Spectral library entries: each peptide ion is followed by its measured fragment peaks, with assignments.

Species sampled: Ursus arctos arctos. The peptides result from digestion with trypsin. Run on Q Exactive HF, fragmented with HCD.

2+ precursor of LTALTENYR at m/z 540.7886
86.097	100	immonium L/I
120.081	3	?
125.108	6	?
142.123	25	?
145.097	8	int(TA-CO)
152.107	13	?
157.134	14	int(AL-CO)
158.093	3	y1-NH3
169.134	8	?
173.093	10	int(TA)
175.119	12	y1
185.129	5	int(AL)
187.144	51	a2
197.129	54	b2-H2O
209.488	4	?
215.140	28	b2
216.099	3	?
223.145	3	?
268.166	45	b3-H2O
286.177	10	b3
321.156	4	y2-NH3
338.182	5	y2
369.214	3	?
389.201	3	y6-H2O++
424.718	5	y7-H2O++
435.199	5	y3-NH3
452.225	16	y3
575.320	3	?
581.269	23	y4
638.293	3	?
665.295	3	y5-NH3
682.316	85	y5
777.387	4	y6-H2O
795.401	42	y6
837.419	3	?
848.426	4	y7-H2O
849.411	4	y7-NH3
866.438	81	y7
967.487	20	y8
977.466	5	?
ID confidence: secure

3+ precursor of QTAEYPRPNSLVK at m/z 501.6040
110.072	35	?
120.081	47	?
129.103	100	y1-H2O
130.087	59	y1-NH3
136.076	27	immonium Y
140.071	31	?
147.113	76	y1
173.092	14	int(TA)
184.108	20	?
185.092	19	?
185.165	12	?
201.088	30	int(AE)
201.123	31	int(SL)
212.104	18	b2-H2O
232.141	14	?
238.119	16	?
244.166	19	?
246.182	24	y2
412.180	11	b4-H2O
455.777	52	y8++
473.251	10	?
495.601	29	precursor-H2O+++
537.310	51	y9++
549.771	19	?
552.290	11	int(PRPNS)
554.763	12	?
563.769	52	b10-H2O++
592.827	15	y10-H2O++
601.832	24	y10++
606.312	24	?
620.311	29	b11-H2O++
637.352	34	y11++
665.375	16	int(PRPNSL)
764.441	15	?
774.353	33	?
828.439	17	?
910.550	12	y8
927.510	11	?
1028.529	15	?
1127.578	11	?
ID confidence: secure

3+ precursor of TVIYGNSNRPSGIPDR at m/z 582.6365
128.107	4	?
129.102	10	?
136.076	15	immonium Y
173.129	83	a2
175.119	34	y1
185.165	5	?
199.181	16	?
201.124	42	b2
227.176	13	?
249.160	13	int(IY-CO)
277.156	3	int(IY)
303.214	3	?
314.207	6	b3
370.172	9	y3-NH3
387.199	9	y3
469.243	6	?
549.786	4	y10++
606.811	6	y11++
626.807	4	y12-NH3++
635.319	62	y12++
649.325	4	?
661.327	10	?
669.357	6	?
708.340	9	y13-NH3++
716.851	89	y13++
730.856	5	?
741.391	15	y7
755.443	10	?
761.384	11	?
764.390	4	y14-H2O++
764.880	7	y14-NH3++
773.393	100	y14++
824.390	25	?
826.485	4	?
925.546	3	?
937.476	19	?
1046.503	5	?
1095.522	4	?
1258.584	9	?
1371.667	9	?
ID confidence: secure

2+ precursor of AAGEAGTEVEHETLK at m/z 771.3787
115.087	24	a2
129.103	25	y1-H2O
130.087	14	y1-NH3
143.082	35	b2
147.113	27	y1
159.077	11	int(GT)
187.072	54	int(GE)
200.103	47	b3
201.087	15	int(EA)
258.109	59	int(AGE)
260.197	11	y2
284.125	10	?
301.151	23	a4
311.134	11	b4-H2O
329.146	39	b4
355.162	15	?
361.245	18	y3
490.288	18	y4
571.788	16	y10++
598.309	10	?
607.307	28	y11++
627.347	44	y5
691.336	13	y13-H2O++
700.340	23	y13++
731.377	40	?
735.858	10	y14++
756.391	39	y6
782.333	13	?
853.369	10	?
855.461	41	y7
966.489	10	y8-H2O
984.502	38	y8
996.464	13	?
1067.513	11	?
1085.548	36	y9
1124.561	20	y10-H2O
1142.571	100	y10
1195.599	15	y11-H2O
1213.608	72	y11
1399.670	16	y13
ID confidence: secure

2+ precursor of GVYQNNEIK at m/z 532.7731
84.045	3	immonium E-H2O
84.081	9	immonium K-NH3
86.097	10	immonium L/I
101.072	3	immonium Q
119.049	2	?
129.103	90	a2
130.087	8	y1-NH3
136.076	100	immonium Y
147.045	5	?
147.113	16	y1
157.098	13	b2
181.097	14	?
209.539	3	?
229.094	6	int(NN)
244.094	3	int(NE)
260.197	11	y2
275.102	3	?
292.130	11	int(YQ)
340.126	3	int(NNE-H2O)
341.108	3	?
358.136	12	int(NNE)
371.229	5	y3-H2O
389.241	3	y3
437.703	2	?
446.215	2	y7-NH3++
452.136	2	?
454.728	3	y7++
469.169	7	?
471.220	2	int(NNEI)
486.191	3	?
503.281	6	y4
600.297	5	y5-NH3
617.327	26	y5
632.223	2	?
649.259	6	?
727.380	4	y6-H2O
728.362	20	y6-NH3
745.388	15	y6
891.418	2	y7-NH3
908.451	18	y7
ID confidence: secure

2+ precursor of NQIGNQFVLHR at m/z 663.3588
98.024	3	?
115.051	5	?
129.103	3	?
132.077	42	?
175.119	22	y1
184.072	3	?
209.056	8	?
215.115	4	a2
225.099	4	b2-H2O
226.082	30	b2-NH3
243.109	76	b2
293.161	6	?
295.150	3	y2-NH3
302.199	3	?
311.171	3	?
312.178	18	y2
321.156	3	?
339.167	5	b3-NH3
356.194	13	b3
408.235	3	y3-NH3
413.215	3	b4
425.262	25	y3
524.330	14	y4
542.310	4	y9++
542.805	3	?
597.331	4	?
597.828	5	y10-NH3++
638.297	3	?
646.331	3	?
654.845	3	precursor-NH3++
671.403	18	y5
782.433	4	y6-NH3
799.458	13	y6
913.501	14	y7
953.499	10	y8-NH3
970.523	100	y8
980.507	8	?
1066.577	6	y9-NH3
1083.608	50	y9
1093.586	4	?
ID confidence: secure